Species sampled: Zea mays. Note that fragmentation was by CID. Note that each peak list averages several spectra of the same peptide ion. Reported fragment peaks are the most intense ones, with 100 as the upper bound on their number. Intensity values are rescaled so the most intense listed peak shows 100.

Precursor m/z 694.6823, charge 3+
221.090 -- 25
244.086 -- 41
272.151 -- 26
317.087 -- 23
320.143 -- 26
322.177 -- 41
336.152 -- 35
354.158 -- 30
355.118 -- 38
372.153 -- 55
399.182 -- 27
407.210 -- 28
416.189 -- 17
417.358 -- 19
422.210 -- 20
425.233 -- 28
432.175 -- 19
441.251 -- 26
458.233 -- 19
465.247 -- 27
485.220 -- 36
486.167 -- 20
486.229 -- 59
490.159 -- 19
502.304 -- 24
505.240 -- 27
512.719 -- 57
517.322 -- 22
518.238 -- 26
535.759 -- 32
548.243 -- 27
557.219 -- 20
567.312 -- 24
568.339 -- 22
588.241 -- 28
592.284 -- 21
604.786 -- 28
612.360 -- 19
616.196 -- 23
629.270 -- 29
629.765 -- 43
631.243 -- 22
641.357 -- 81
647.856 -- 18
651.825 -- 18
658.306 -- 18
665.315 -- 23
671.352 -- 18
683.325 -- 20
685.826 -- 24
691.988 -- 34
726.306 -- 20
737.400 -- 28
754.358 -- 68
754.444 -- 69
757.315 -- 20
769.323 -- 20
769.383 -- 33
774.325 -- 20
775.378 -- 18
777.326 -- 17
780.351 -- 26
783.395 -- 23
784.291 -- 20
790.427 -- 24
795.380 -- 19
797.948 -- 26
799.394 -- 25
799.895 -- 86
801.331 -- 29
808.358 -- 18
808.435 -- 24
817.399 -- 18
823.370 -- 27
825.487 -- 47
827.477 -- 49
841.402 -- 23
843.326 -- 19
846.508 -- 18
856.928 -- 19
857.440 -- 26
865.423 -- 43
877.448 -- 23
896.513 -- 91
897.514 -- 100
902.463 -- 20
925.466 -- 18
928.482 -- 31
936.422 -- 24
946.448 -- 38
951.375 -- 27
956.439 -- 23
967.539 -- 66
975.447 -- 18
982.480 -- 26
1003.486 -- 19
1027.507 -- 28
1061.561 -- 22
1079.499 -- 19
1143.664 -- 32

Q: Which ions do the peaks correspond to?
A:
441.251  y3
641.357  y5
754.444  y6
825.487  y7
896.513  y8
967.539  y9
799.394  y15(2+)
244.086  b2
372.153  b3
485.220  b4
683.325  b6
754.358  b7
841.402  b8
737.400  y6-NH3
808.435  y7-NH3
790.427  y15-H2O(2+)
975.447  y18-H2O(2+)
355.118  b3-NH3
665.315  b6-H2O
823.370  b8-H2O
631.243  internal PTASNC(+57.02)
897.514  y8+i

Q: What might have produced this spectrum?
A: NEQLPTASNC(+57.02)AAAISLFFK (confidence 0.99)

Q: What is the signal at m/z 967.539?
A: The peak at m/z 967.539 is y9: the last 9 residues (AAAISLFFK), charge 1+.

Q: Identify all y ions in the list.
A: y3, y5, y6, y7, y8, y9 and y15.

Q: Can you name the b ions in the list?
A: b2, b3, b4, b6, b7 and b8.